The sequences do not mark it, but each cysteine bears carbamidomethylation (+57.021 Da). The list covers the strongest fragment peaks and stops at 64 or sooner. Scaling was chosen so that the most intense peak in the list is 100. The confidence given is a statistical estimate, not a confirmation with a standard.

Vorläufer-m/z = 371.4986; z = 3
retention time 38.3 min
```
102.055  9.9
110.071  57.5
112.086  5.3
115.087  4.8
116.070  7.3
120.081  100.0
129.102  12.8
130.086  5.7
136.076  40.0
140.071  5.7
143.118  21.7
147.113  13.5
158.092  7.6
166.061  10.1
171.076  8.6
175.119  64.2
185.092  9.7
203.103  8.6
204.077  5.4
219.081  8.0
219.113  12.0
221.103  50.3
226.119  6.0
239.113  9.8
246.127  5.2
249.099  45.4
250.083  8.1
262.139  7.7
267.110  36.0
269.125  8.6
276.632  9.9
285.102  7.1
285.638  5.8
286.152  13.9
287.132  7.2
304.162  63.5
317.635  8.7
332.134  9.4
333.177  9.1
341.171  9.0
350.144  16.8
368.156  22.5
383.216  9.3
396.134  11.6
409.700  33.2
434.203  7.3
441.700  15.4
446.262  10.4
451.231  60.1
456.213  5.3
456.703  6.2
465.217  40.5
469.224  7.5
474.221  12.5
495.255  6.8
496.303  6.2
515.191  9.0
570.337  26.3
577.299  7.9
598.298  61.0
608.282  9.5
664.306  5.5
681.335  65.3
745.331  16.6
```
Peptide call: TEHM[Oxidation]FFER (confidence 99%)
Modifications: oxidation on M4
Calculated mass: 1111.4757 Da
Error: -1.5 ppm
Backbone bonds with an ion: 6 of 7
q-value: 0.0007
Fragment annotation:
```
102.055  9.9 (Imm-E)
110.071  57.5 (Imm-H)
112.086  5.3 (Imm-R-NH3)
115.087  4.8 (?)
116.070  7.3 (?)
120.081  100.0 (Imm-F)
129.102  12.8 (?)
130.086  5.7 (?)
136.076  40.0 (?)
140.071  5.7 (?)
143.118  21.7 (?)
147.113  13.5 (?)
158.092  7.6 (y1-NH3)
166.061  10.1 (?)
171.076  8.6 (?)
175.119  64.2 (y1)
185.092  9.7 (?)
203.103  8.6 (a2)
204.077  5.4 (?)
219.081  8.0 (?)
219.113  12.0 (?)
221.103  50.3 (?)
226.119  6.0 (y3++)
239.113  9.8 (int. EH-CO)
246.127  5.2 (?)
249.099  45.4 (int. EH-H2O)
250.083  8.1 (?)
262.139  7.7 (?)
267.110  36.0 (int. EH)
269.125  8.6 (?)
276.632  9.9 (?)
285.102  7.1 (int. HM[Oxidation])
285.638  5.8 (?)
286.152  13.9 (y2-H2O)
287.132  7.2 (y2-NH3)
304.162  63.5 (y2)
317.635  8.7 (?)
332.134  9.4 (?)
333.177  9.1 (?)
341.171  9.0 (?)
350.144  16.8 (b3-H2O)
368.156  22.5 (b3)
383.216  9.3 (?)
396.134  11.6 (?)
409.700  33.2 (y6-CH4SO++)
434.203  7.3 (y3-NH3)
441.700  15.4 (y6++)
446.262  10.4 (?)
451.231  60.1 (y3)
456.213  5.3 (?)
456.703  6.2 (?)
465.217  40.5 (?)
469.224  7.5 (?)
474.221  12.5 (?)
495.255  6.8 (?)
496.303  6.2 (?)
515.191  9.0 (b4)
570.337  26.3 (?)
577.299  7.9 (?)
598.298  61.0 (y4)
608.282  9.5 (?)
664.306  5.5 (?)
681.335  65.3 (y5-CH4SO)
745.331  16.6 (y5)
```

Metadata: Conditions of this sample: organism: Blastocrithidia nonstop; strain: p57; material: cells; extract: tryptic peptides (FASP). Digested with trypsin. Spectra from LTQ Orbitrap Elite, fragmentation method HCD.